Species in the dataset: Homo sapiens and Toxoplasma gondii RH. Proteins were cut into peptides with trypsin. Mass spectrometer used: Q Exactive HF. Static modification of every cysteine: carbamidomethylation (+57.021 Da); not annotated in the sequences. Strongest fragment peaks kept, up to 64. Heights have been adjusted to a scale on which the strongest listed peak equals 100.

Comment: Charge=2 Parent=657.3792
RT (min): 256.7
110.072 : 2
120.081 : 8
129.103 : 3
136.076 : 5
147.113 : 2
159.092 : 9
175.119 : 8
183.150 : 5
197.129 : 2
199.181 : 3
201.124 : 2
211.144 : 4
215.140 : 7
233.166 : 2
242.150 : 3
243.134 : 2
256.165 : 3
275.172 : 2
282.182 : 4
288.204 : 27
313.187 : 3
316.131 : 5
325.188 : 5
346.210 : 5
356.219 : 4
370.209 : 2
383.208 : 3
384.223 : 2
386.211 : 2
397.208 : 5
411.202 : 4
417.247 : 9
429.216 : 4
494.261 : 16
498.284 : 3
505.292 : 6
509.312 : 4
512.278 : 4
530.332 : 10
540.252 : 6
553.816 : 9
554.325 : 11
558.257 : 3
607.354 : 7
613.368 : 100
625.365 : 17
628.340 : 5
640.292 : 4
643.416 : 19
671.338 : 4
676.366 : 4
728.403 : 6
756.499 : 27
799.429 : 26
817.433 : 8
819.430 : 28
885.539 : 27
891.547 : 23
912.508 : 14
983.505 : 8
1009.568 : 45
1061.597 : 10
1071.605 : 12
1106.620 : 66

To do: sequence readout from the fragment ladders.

The precursor sits at m/z 657.3792 with charge 2+, so the neutral mass is 1312.744 Da.

y series, C-terminal residue first, counted from water plus a proton (19.018):
y1 147.113: +128.095 = K
y2 275.172: +128.059 = Q
y3 346.210: +71.038 = A
y4 417.247: +71.037 = A
y5 530.332: +113.085 = L/I
y6 643.416: +113.084 = L/I
y7 756.499: +113.083 = L/I
y8 885.539: +129.040 = E
The whole peptide (MH+) lies 428.21 above the last y ion, matching an unresolved gap

b series, read from the N-terminus, starting from a proton (1.007):
b2 243.134: +242.127 = possibly E + L/I, or K + N (order not shown)
b3 429.216: +186.082 = W
b4 558.257: +129.041 = E
b5 671.338: +113.081 = L/I

Reading, N- to C-terminus: [242.127]WELLLAAQK (unresolved stretches are given as masses). Leu and Ile weigh the same, so both are written L.

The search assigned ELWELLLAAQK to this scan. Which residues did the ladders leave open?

EL accounts for the 242.127 gap (calc. 242.127).
Total: 1312.739 Da calculated, 1312.744 Da from the precursor.

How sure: 99%
Labelled peaks: 129.10 y1-H2O, 147.11 y1, 159.09 immonium W, 215.14 a2, 243.13 b2, 256.17 internal LAA, 275.17 y2, 346.21 y3, 356.22 internal ELL, 384.22 internal LAAQ, 411.20 b3-H2O, 417.25 y4, 429.22 b3, 530.33 y5, 540.25 b4-H2O, 558.26 b4, 643.42 y6, 671.34 b5, 756.50 y7, 885.54 y8
Looks chimeric with: LGQLAAALQPPLADPLDLR/3 at m/z 658.05, with 175.12 y1, 288.20 y2, 613.37 y5, 625.37 b7, 799.43 y7, 1009.57 y9, 1106.62 y10